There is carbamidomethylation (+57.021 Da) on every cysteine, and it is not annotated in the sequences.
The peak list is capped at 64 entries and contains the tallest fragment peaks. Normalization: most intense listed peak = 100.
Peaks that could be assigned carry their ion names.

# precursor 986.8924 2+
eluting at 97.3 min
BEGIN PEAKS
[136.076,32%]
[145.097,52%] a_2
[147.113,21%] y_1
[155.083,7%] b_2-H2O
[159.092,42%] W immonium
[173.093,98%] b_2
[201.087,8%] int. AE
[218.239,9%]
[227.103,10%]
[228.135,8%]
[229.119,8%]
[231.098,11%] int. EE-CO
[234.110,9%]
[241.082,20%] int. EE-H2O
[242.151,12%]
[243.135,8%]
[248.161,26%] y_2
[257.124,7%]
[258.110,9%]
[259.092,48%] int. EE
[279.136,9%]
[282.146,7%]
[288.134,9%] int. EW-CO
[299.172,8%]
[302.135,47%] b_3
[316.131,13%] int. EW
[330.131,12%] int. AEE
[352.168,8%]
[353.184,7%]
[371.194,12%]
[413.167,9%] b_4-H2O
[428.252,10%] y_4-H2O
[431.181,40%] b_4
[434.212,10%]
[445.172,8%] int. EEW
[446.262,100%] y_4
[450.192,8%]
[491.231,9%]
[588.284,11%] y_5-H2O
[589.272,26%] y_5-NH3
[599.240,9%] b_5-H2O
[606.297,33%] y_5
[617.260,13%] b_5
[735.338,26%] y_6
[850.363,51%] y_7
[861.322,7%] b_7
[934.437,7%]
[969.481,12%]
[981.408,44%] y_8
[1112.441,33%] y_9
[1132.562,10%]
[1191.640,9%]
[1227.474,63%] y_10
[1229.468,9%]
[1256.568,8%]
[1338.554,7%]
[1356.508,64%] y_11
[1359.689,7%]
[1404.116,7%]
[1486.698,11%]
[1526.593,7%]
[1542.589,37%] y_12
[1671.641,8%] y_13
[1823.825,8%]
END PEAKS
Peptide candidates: {"TAEEWEDMMDECPTTK": "99%"}
Mods: only the fixed ones; Chemical formula: C80H121N19O33S3; Calculated monoisotopic mass: 1971.7536 Da; Precursor error: +8.4 ppm; Intensity explained: 77%; Bonds covered: 13 of 15; Source protein: EF-hand domain-containing protein (NEMVEDRAFT_v1g184228, A7S0P5); Position in protein: 111-126; Organism: Nematostella vectensis; Peptide ends: one end was not made by the enzyme; Order not shown by the fragments: T1-A2, P13-T14

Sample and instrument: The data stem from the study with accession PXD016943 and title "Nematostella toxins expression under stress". This one is from Nematostella vectensis. The study asks how abiotic stress affects venom (toxin) production in the sea anemone Nematostella vectensis from populations along a latitudinal cline. For proteomics, female polyps from a Massachusetts and a North Carolina population were exposed to a combined stress (heat, salinity, UV) or kept at control conditions, and their proteomes were compared by label-free quantification, with control and stress samples run in pairs and technical triplicates. Recorded for this sample: material: whole polyps (3 females pooled); strain: North Carolina population; treatment: control (20 °C, normal conditions). The protein sample was treated with trypsin for digestion. The instrument in this experiment was Q Exactive; ions were fragmented by HCD.